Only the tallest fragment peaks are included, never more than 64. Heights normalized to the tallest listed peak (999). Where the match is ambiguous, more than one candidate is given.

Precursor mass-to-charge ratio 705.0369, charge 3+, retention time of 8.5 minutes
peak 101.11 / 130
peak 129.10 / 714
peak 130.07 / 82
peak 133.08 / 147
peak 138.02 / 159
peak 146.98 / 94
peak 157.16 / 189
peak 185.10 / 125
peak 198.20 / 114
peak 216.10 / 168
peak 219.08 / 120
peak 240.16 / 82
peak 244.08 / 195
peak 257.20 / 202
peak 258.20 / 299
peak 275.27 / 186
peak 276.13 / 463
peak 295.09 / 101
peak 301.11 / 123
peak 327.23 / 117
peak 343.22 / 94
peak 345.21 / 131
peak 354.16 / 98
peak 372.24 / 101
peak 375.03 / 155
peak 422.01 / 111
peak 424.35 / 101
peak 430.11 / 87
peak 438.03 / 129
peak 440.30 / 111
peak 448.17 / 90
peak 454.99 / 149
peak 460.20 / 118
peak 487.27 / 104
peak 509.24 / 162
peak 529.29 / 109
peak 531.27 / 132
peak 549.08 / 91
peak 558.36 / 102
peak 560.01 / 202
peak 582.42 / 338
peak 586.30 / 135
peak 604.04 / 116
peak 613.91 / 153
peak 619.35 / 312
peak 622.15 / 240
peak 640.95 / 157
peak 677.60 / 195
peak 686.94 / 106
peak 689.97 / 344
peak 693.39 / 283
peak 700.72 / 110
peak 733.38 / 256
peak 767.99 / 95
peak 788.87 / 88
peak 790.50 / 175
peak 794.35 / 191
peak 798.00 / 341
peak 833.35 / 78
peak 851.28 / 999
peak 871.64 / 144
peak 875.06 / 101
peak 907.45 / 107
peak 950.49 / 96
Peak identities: 146.98 is y1, 275.27 is y2, 487.27 is y4, 586.30 is y5, 582.42 is y11^2+, 689.97 is y13^2+, 733.38 is y14^2+, 798.00 is y15^2+, 871.64 is y16^2+, 129.10 is b2, 301.11 is b4, 372.24 is b5, 950.49 is b10, 257.20 is y2-18, 354.16 is b5-18, 101.11 is a2
Proposed peptides:
1) GAGDAM[+15.9949]ESSKPGPVQVVLVQK [99%]
Mods: oxidation on M6; Elemental formula: C90H153N25O31S; Precursor error: +0.2 ppm; Bond coverage: 11 of 20; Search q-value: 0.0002; Measured neutral mass: 2112.089 Da; Residues the ladder does not order: G1-A2, G3-D4, S9-K10, P11-V16, L18-V19

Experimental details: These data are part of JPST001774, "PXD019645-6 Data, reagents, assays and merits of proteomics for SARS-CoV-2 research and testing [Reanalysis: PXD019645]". Peptides were produced with trypsin as the protease. Instrument of acquisition: Orbitrap Fusion Lumos. Fragment tolerance: 0.5 m/z.